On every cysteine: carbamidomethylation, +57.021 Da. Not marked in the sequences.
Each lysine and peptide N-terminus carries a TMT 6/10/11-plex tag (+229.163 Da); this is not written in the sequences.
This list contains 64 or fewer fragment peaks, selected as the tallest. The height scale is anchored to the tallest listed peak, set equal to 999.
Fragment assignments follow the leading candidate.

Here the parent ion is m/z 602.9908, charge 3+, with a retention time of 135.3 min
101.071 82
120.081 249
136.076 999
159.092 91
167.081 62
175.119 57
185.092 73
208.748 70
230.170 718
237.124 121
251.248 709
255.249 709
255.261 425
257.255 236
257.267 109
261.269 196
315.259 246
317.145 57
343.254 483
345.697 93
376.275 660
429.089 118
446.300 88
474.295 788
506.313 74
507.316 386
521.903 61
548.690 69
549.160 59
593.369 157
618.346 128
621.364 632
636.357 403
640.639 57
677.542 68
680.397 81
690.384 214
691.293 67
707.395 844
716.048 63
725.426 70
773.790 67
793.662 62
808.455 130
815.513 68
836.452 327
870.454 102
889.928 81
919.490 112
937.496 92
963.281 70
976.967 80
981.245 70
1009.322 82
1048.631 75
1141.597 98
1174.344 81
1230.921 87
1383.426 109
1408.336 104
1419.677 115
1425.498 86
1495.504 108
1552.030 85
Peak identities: 376.28 [y(1) +K] | 507.32 [y(2) +M] | 636.36 [y(3) +E] | 707.40 [y(4) +A] | 870.45 [y(5) +Y] | 343.25 [b(1) +L] | 474.30 [b(2) +M] | 621.36 [b(3) +F] | 836.45 [b(5) +SQ] | 937.50 [b(6) +T] | 618.35 [y(3)-H2O] | 690.38 [b(4)-H2O] | 919.49 [b(6)-H2O] | 315.26 [a(1)] | 446.30 [a(2)] | 593.37 [a(3)] | 808.46 [a(5)] | 317.15 [int SQT] | 101.07 [imm. Q] | 120.08 [imm. F] | 136.08 [imm. Y] | 230.17 [whole tag]
Top hit: LMFSQTYAEMK
Chance of being right: 0.99
Close rivals: none close
Modified residues: only the fixed ones | Calculated mass: 1805.9462 Da | Precursor error: +2.4 ppm | Backbone bonds with an ion: 9 of 10 | Source protein: Cytochrome c oxidase subunit 4 (A0A3Q2GGP2)

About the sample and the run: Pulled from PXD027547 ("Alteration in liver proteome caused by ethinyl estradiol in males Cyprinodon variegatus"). Organism: Cyprinodon variegatus. Recorded for this sample: run type: fraction series; material: liver; sex: male; TMT mix: 5 ethinyl estradiol 100 ng/L pools and 5 solvent control (DMSO) pools; time: 7 days exposure. Cleavage enzyme: trypsin. These spectra were measured on LTQ Orbitrap Elite.